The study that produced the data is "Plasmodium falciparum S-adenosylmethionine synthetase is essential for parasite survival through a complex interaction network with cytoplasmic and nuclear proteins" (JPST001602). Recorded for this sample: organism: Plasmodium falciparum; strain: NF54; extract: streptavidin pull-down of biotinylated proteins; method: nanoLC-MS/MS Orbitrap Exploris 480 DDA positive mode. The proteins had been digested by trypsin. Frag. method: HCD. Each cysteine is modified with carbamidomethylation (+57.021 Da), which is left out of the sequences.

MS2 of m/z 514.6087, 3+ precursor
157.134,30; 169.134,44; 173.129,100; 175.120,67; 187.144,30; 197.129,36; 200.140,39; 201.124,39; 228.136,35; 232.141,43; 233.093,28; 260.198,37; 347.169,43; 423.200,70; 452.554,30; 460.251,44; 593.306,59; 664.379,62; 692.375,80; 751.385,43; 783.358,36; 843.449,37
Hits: {"IHAGDVVVYQIN(deam)GR": 0.99}
PTMs: deamidation on N12 | Monoisotopic mass: 1540.7998 Da | Bond coverage: 6 of 13 | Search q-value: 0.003 | Measured neutral mass: 1540.804 Da | Residues the ladder does not order: I1-V6, V8-Q10
Fragment annotation:
692.38	b7
175.12	y1
664.38	a7
593.31	b6
460.25	y4
232.14	y2
347.17	y3